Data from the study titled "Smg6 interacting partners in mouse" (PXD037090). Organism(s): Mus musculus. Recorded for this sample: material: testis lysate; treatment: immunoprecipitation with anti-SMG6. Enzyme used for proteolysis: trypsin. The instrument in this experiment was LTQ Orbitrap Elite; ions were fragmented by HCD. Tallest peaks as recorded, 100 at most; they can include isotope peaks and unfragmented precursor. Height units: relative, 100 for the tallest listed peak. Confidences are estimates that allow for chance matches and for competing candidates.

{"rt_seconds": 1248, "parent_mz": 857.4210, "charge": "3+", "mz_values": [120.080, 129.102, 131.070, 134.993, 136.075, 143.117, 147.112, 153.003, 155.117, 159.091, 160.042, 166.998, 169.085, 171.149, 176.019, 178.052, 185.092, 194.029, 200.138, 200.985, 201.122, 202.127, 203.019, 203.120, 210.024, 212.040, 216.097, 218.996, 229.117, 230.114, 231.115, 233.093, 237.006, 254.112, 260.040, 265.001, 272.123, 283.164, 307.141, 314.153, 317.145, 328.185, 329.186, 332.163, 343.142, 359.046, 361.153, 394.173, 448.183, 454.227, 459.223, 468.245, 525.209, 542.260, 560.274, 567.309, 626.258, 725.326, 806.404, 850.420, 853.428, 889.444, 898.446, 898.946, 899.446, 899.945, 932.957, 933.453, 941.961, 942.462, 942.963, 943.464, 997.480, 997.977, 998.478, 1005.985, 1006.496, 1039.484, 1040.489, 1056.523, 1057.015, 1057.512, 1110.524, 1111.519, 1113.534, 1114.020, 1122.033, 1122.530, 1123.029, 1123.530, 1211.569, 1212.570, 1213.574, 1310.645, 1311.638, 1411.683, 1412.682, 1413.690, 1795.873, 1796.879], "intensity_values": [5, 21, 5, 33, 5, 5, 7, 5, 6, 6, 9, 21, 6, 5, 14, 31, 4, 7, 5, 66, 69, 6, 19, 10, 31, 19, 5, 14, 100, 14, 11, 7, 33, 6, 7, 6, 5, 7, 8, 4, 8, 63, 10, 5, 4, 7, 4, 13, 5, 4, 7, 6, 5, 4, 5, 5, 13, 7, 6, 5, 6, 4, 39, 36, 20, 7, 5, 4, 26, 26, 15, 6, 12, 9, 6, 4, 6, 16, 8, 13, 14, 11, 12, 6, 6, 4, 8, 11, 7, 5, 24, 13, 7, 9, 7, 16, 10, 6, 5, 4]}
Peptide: DIVMTQSPSSLTVTAGEKVTMSC[Carbamidomethyl]K - near certain, 99%
PTMs: carbamidomethylation on C23; Molecular formula: C106H184N28O39S3; Calculated mass: 2569.2438 Da; Mass error: -1.0 ppm; Backbone bonds with an ion: 19 of 23; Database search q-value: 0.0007; From protein: Immunoglobulin kappa variable 8-19 (Igkv8-19, A0A0G2JFN8); Precursor neutral mass: 2569.241 Da; Order not fixed by the main ion series: D1-I2, P8-S9, S10-L11, G16-E17
Ion assignments: y1 (147.112); y2 (307.141); y3 (394.173); y4 (525.209); y5 (626.258); y6 (725.326); y7 (853.428); y9 (1039.484); y10 (1110.524); y11 (1211.569); y12 (1310.645); y13 (1411.683); y15^2 (806.404); y17 (1795.873); y17^2 (898.446); y18^2 (941.961); y19^2 (1005.985); y20^2 (1056.523); y21^2 (1122.033); b2 (229.117); b3 (328.185); b4 (459.223); b5 (560.274); y1-H2O (129.102); y17-H2O^2 (889.444); y18-H2O^2 (932.957); y19-NH3^2 (997.480); y21-NH3^2 (1113.534); b5-H2O (542.260); a2 (201.122); int(SP) (185.092); int(VM-CO) (203.120); int(QS) (216.097); int(TQ) (230.114); int(VM) (231.115); int(MT) (233.093); int(SPS-H2O) (254.112); int(SPS) (272.123); int(VMT-H2O) (314.153); int(TQS) (317.145); int(VMT) (332.163); int(MTQ-H2O) (343.142); int(MTQ) (361.153); int(MTQS) (448.183); a2 isotope (202.127); b3 isotope (329.186); y17^2 isotope (898.946); y17^2 2nd isotope (899.446); y17^2 3rd isotope (899.945); y18-H2O^2 isotope (933.453); y18^2 isotope (942.462); y18^2 2nd isotope (942.963); y18^2 3rd isotope (943.464); y19-NH3^2 isotope (997.977); y19-NH3^2 2nd isotope (998.478); y19^2 isotope (1006.496); y9 isotope (1040.489); y10 isotope (1111.519); y21^2 isotope (1122.530); y21^2 2nd isotope (1123.029); y21^2 3rd isotope (1123.530); y11 isotope (1212.570); y11 2nd isotope (1213.574); y12 isotope (1311.638); y13 isotope (1412.682); y13 2nd isotope (1413.690); y17 isotope (1796.879)